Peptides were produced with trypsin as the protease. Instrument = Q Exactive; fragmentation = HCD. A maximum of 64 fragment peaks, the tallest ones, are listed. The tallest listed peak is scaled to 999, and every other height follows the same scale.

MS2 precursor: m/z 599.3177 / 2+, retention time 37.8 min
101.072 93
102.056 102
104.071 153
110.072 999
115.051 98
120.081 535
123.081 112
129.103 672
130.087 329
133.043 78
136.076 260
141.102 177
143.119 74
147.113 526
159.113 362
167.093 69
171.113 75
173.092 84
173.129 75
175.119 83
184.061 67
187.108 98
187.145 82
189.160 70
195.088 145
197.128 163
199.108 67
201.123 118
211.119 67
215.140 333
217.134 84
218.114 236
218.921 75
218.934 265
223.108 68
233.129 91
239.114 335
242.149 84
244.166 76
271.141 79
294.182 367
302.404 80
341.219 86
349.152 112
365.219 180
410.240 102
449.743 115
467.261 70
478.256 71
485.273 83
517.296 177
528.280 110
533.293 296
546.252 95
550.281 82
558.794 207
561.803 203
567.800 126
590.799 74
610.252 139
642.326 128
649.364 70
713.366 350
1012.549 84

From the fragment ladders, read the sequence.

The neutral mass is 1196.621 Da for the 2+ precursor at m/z 599.3177.

Series: y; read from: C-terminus; start: water plus a proton (19.018):
y1 147.113: +128.095 = K
y2 294.182: +147.069 = F
y3 365.219: +71.037 = A
y4 528.280: +163.061 = Y
y5 642.326: +114.046 = N
y6 713.366: +71.040 = A
Taking the last y ion from MH+ leaves 484.26 = an open gap

Putting the steps together: [484.26]ANYAFK. This is not a full sequence.

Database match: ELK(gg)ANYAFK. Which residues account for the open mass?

484.26 = ELK(gg) (calculated 484.265)
The whole peptide comes to 1196.619 Da, against 1196.621 measured.

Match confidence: almost certain
Fragment ions: {"147.113": "y1", "294.182": "y2", "365.219": "y3", "528.280": "y4", "642.326": "y5", "713.366": "y6", "478.256": "y7(2+)", "485.273": "b3", "129.103": "y1-H2O", "130.087": "y1-NH3", "467.261": "b3-H2O", "102.056": "a1", "215.140": "a2", "349.152": "int. ANY", "120.081": "imm F", "136.076": "imm Y"}